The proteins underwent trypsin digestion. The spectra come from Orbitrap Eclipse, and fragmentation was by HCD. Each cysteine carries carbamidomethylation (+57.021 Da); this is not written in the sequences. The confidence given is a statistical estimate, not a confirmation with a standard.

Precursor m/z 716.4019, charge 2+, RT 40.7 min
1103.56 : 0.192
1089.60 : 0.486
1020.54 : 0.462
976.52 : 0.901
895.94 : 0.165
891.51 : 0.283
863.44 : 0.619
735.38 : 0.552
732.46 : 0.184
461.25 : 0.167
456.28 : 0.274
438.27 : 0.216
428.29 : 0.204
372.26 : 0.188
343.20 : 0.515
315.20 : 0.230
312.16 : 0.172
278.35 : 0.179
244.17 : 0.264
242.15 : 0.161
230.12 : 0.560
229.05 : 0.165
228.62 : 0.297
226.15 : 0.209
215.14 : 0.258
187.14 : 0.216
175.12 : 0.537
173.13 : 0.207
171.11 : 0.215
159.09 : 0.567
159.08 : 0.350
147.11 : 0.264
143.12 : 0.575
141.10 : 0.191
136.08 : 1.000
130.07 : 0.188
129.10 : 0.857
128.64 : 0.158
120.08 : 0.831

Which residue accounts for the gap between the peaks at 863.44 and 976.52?
The match is leucine or isoleucine (L/I): gap 113.08, residue mass 113.08.

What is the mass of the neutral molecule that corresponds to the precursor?
Computed: 1430.789 Da. Method: (m/z − 1.00728) × 2.

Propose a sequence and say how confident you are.
#1 TGALLLQGFIQDR | 99%

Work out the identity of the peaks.
175.12 → y1 +R
735.38 → y6
863.44 → y7 +Q
976.52 → y8 +L
1089.60 → y9 +L
159.08 → b2 +TG
230.12 → b3 +A
343.20 → b4 +L
456.28 → b5 +L
438.27 → b5-H2O
428.29 → a5
242.15 → internal LQ
120.08 → imm(F)

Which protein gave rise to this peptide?
Apoptosis regulator BAX (BAX, Q07812), residues 22 to 34.

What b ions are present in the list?
b2, b3, b4 and b5.